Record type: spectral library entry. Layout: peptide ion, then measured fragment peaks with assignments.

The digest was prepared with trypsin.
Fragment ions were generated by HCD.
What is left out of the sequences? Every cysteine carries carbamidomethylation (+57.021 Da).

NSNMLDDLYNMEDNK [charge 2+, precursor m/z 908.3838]
202.083 [1.00][b2] 208.078 [0.12] 219.081 [0.19] 261.156 [0.23][y2] 316.126 [0.35][b3] 348.121 [0.16]
373.187 [0.10] 376.183 [0.14][y3] 447.167 [0.36][b4] 505.223 [0.15][y4] 636.265 [0.18][y5] 698.487 [0.11]
733.301 [0.14] 750.314 [0.29][y6] 751.303 [0.16] 913.377 [0.52][y7] 1026.455 [0.20][y8] 1115.708 [0.13]
1141.486 [0.20][y9] 1256.519 [0.62][y10] 1369.592 [0.42][y11] 1500.633 [0.17][y12]
Confidence: 99%

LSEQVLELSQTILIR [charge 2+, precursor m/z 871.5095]
157.061 [0.03] 173.128 [0.05][a2] 175.119 [0.21][y1] 183.114 [0.09][b2-H2O] 187.071 [0.03] 189.088 [0.03][int(SE-CO)]
199.072 [0.03][int(SE-H2O)] 199.181 [0.09] 200.140 [0.06][int(QV-CO)] 201.124 [0.10][b2] 217.081 [0.06][int(SE)] 227.176 [0.03]
228.135 [0.07][int(QV)] 240.098 [0.10][int(EQ-H2O)] 243.135 [0.04][int(LE)] 258.109 [0.14][int(EQ)] 288.204 [0.06][y2] 312.155 [0.12][b3-H2O]
327.132 [0.04][int(SEQ-H2O)] 339.167 [0.05][int(EQV-H2O)] 341.221 [0.04][int(QVL)] 342.205 [0.04] 345.141 [0.19][int(SEQ)] 347.194 [0.11]
357.179 [0.06][int(EQV)] 388.220 [0.12] 401.289 [0.13][y3] 411.225 [0.03] 426.198 [0.04] 430.233 [0.03][a4]
440.217 [0.05][b4-H2O] 444.211 [0.13][int(SEQV)] 458.225 [0.18][b4] 502.261 [0.05] 512.275 [0.06] 514.373 [0.05][y4]
529.300 [0.07][a5] 539.284 [0.07][b5-H2O] 540.274 [0.07] 557.295 [0.15][b5] 615.419 [0.06][y5] 625.357 [0.03]
670.370 [0.03] 686.341 [0.03] 743.479 [0.13][y6] 778.411 [0.05] 799.416 [0.06][b7] 830.511 [0.53][y7]
941.464 [0.05] 942.476 [0.07] 943.598 [0.48][y8] 1024.508 [0.05] 1054.613 [0.05] 1055.584 [0.04]
1072.637 [0.69][y9] 1137.572 [0.03] 1156.614 [0.06] 1167.697 [0.03] 1168.722 [0.04] 1185.723 [1.00][y10]
1226.531 [0.07] 1284.793 [0.34][y11] 1412.858 [0.08][y12] 1514.720 [0.03]
Confidence: 99%

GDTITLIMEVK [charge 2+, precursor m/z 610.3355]
127.050 [0.10] 129.102 [0.25][y1-H2O] 130.087 [0.12][y1-NH3] 136.076 [0.31] 145.061 [0.06][a2] 147.113 [0.31][y1]
149.045 [0.08] 169.134 [0.09] 171.113 [0.05] 173.056 [0.07][b2] 175.119 [0.20] 187.144 [0.36]
197.129 [0.05] 199.182 [0.10] 200.140 [0.07] 201.124 [0.09] 207.113 [0.05] 215.139 [0.26]
217.081 [0.07] 217.138 [0.06] 221.084 [0.14] 227.176 [0.06] 228.099 [0.06] 228.171 [0.16][y2-H2O]
233.092 [0.06] 239.096 [0.08] 243.133 [0.05] 245.132 [0.07] 246.182 [0.19][y2] 249.161 [0.05]
251.103 [0.83] 256.093 [0.29][b3-H2O] 261.091 [0.09] 274.104 [0.42][b3] 278.153 [0.06] 279.098 [0.22]
281.052 [0.09] 285.011 [0.09] 297.157 [0.05] 299.062 [0.09] 328.223 [0.10][int(ITL)] 341.182 [0.25]
355.071 [0.81] 357.216 [0.07][y3-H2O] 369.179 [0.07][b4-H2O] 374.177 [0.07][int(IME)] 375.225 [0.15][y3] 394.124 [0.25]
400.984 [0.06] 459.266 [0.06][int(TLIM)] 506.264 [0.26][y4] 550.300 [0.28] 588.306 [0.08] 619.351 [0.31][y5]
713.363 [0.46] 732.433 [0.23][y6] 733.423 [0.06] 782.416 [0.07] 784.411 [0.07] 826.442 [0.21]
833.482 [1.00][y7] 915.460 [0.08] 941.473 [0.36] 946.569 [0.11][y8]
Confidence: 99%

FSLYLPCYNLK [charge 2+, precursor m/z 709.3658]
147.114 [0.23][y1] 152.296 [0.07] 156.077 [0.09] 173.129 [0.10][int(SL-CO)] 175.120 [0.16] 183.149 [0.11]
199.182 [0.09] 201.124 [0.16][int(SL)] 207.113 [0.19][a2] 215.139 [0.10] 217.098 [0.17][b2-H2O] 227.103 [0.08]
235.109 [0.23][b2] 249.159 [0.20][int(LY-CO)] 258.091 [0.13][int(PC)] 277.155 [0.18][int(LY)] 298.142 [0.10] 310.159 [0.11]
330.182 [0.41][b3-H2O] 335.728 [0.08] 348.192 [0.12][b3] 350.137 [0.07] 357.216 [0.10][y3-NH3] 364.187 [0.17][int(SLY)]
374.242 [0.13][y3] 421.153 [0.10][int(PCY)] 535.197 [0.13][int(PCYN)] 537.308 [0.16][y4] 648.280 [0.13][int(PCYNL)] 697.334 [0.08][y5]
792.399 [0.08] 794.387 [1.00][y6] 907.468 [0.22][y7] 1070.538 [0.18][y8] 1120.638 [0.16] 1183.608 [0.09][y9]
Confidence: 99%

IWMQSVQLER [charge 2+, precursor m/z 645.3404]
136.076 [0.66] 139.051 [0.05] 141.103 [0.55] 147.113 [0.18] 156.078 [0.08] 158.664 [0.05]
159.078 [0.06] 159.092 [0.30][imm. W] 167.128 [0.06] 171.115 [0.06] 173.129 [0.06] 175.119 [0.25][y1]
187.088 [0.19] 187.108 [0.08][int(SV)] 199.181 [0.45] 200.139 [0.09][int(VQ-CO)] 201.088 [0.07] 201.123 [0.13]
215.140 [0.08][int(LE-CO)] 216.711 [0.06] 221.093 [0.16] 227.176 [0.25] 228.133 [0.07][int(VQ)] 242.189 [0.07]
243.135 [0.07][int(LE)] 249.161 [0.13] 251.149 [0.07] 272.176 [0.40][a2] 283.145 [0.06] 290.134 [0.05]
296.194 [0.08] 300.171 [0.43][b2] 300.506 [0.06] 304.162 [0.09][y2] 417.248 [0.07][y3] 530.283 [0.07]
545.308 [0.11][y4] 660.389 [0.14] 731.409 [0.40][y6] 769.410 [0.08] 859.462 [0.47][y7] 862.451 [0.17]
863.437 [0.08] 932.496 [0.16] 969.525 [0.12] 990.505 [1.00][y8] 1062.524 [0.34] 1064.559 [0.08]
1176.584 [0.10][y9]
Confidence: 99%